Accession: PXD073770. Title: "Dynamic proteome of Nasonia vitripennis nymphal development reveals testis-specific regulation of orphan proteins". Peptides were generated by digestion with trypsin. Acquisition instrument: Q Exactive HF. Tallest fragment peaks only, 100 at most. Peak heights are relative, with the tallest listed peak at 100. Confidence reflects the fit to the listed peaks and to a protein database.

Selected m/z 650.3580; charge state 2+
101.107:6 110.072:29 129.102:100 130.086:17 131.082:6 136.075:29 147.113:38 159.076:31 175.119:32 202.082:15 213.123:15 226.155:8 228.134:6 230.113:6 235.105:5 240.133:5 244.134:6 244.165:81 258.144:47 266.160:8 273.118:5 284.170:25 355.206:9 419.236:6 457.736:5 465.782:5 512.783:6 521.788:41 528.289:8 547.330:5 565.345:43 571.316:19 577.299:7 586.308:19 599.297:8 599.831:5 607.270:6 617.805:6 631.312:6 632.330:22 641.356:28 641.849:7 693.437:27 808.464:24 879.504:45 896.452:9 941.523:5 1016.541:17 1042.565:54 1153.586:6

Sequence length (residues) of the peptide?
A total of 12 residues.

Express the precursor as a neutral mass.
1298.701 Da; that is (m/z − 1.00728) times 2.

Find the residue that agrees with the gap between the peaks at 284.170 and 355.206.
The residue matching the gap of 71.036 is alanine (A), residue mass 71.037.

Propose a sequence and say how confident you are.
TGVYADKPIAHK
Match confidence: 99%

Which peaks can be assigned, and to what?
{"y1 +K": 147.11, "y2 +H": 284.17, "y3 +A": 355.21, "y5 +PI": 565.35, "y6 +K": 693.44, "y7 +D": 808.46, "y8 +A": 879.50, "y9 +Y": 1042.57, "y9++": 521.79, "y10++ +V": 571.32, "y11++ +G": 599.83, "b2 +TG": 159.08, "b3 +V": 258.14, "b6 +YAD": 607.27, "b10": 1016.54, "b11 +H": 1153.59, "b11++": 577.30, "y1-H2O": 129.10, "y1-NH3": 130.09, "y2-H2O": 266.16, "y9-H2O++": 512.78, "b3-H2O": 240.13, "a2": 131.08, "parent-H2O++": 641.36, "parent-NH3++": 641.85, "internal KP": 226.16, "internal YA": 235.11, "internal PIAH": 419.24, "imm K": 101.11, "imm H": 110.07, "imm Y": 136.08}

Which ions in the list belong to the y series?
y1, y2, y3, y5, y6, y7, y8, y9, y10 and y11.

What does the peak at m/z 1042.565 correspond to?
Peak m/z 1042.565 -> y9: the last 9 residues (YADKPIAHK), charge 1+.

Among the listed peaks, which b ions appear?
b2, b3, b6, b10 and b11.

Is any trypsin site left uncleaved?
None.